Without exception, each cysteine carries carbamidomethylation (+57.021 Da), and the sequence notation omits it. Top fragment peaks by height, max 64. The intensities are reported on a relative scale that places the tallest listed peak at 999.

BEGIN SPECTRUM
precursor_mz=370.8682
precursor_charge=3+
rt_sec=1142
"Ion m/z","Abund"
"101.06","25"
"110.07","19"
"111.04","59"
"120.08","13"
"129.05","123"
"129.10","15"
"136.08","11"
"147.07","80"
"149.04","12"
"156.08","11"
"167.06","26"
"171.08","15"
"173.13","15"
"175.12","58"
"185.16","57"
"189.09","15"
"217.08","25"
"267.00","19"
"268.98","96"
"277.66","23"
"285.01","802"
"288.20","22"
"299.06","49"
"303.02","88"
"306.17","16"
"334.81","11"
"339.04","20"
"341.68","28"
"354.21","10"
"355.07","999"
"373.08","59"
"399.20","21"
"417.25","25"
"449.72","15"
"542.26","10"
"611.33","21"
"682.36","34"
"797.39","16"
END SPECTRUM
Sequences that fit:
- LVTDAGHELR (prob. 0.90)
Modified residues: none; Elemental formula: C47H79N15O16; Calculated mass: 1109.5829 Da; Share of listed intensity explained: 12%; Cleavages seen: 8 of 9; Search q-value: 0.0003; From protein: Signal transduction histidine-protein kinase/phosphatase MprB (mprB, P9WGL1); Observed mass: 1109.583 Da
Marked peaks: 175.12 = y1, 288.20 = y2, 417.25 = y3, 277.66 = y4^2, 611.33 = y5, 306.17 = y5^2, 682.36 = y6, 341.68 = y6^2, 797.39 = y7, 399.20 = y7^2, 449.72 = y8^2, 185.16 = a2, 110.07 = imm. H

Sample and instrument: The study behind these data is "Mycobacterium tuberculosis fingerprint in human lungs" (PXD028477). The study's record names Homo sapiens and Mycobacterium tuberculosis H37Rv. Sample conditions: material: exhaled breath condensate; extract: total protein, trypsin digest. Proteins were cut into peptides with trypsin. MS/MS acquired on Q Exactive HF-X.